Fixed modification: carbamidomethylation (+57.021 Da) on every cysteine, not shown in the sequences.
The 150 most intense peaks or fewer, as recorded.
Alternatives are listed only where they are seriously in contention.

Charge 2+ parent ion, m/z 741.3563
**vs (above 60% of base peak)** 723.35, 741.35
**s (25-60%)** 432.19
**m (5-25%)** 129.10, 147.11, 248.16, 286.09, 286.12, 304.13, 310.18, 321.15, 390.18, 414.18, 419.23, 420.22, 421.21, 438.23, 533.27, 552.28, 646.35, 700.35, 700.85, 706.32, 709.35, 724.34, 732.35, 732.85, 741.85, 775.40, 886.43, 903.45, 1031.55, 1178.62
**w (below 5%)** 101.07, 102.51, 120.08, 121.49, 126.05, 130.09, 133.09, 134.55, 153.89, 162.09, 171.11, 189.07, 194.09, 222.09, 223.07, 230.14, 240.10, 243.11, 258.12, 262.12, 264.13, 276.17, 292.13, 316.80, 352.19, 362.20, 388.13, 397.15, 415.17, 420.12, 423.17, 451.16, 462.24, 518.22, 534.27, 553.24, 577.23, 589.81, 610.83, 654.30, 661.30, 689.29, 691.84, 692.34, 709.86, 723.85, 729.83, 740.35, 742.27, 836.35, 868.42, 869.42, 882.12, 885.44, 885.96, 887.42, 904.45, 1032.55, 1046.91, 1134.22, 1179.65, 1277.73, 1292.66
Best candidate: (ac)-M(ox)NFKQELNGNTK
Probability correct: 0.99
Modifications: acetylation on the N-terminus and oxidation on M1
Precursor mass error: +0.0 ppm
Matched intensity: 47%
Backbone bonds with an ion: 11 of 11
Protein: Apolipoprotein B-100 (APOB, P04114)
Explained peaks: y1 = 147.11, y2 = 248.16, y3 = 362.20, y4 = 419.23, y5 = 533.27, y6 = 646.35, y7 = 775.40, y8 = 903.45, y9 = 1031.55, y10 = 1178.62, y10(2+) = 589.81, y11 = 1292.66, b3 = 451.16, y1-18 = 129.10, y1-17 = 130.09, y8-18 = 885.44, y8-17 = 886.43, b2-64 = 240.10, b2-18 = 286.09, a3 = 423.17, p-64(2+) = 709.35, p-18(2+) = 732.35, p(2+) = 741.35, immonium Q = 101.07, immonium F = 120.08, y5 13C = 534.27, p-64(2+) 13C = 709.86, p-18(2+) 13C = 732.85, y8-17 13C = 887.42, y8 13C = 904.45, y9 13C = 1032.55

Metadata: Species: Homo sapiens. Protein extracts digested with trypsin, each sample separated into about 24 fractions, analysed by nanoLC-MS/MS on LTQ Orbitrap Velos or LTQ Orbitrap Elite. The proteins had been digested by trypsin. Fragmentation used: HCD.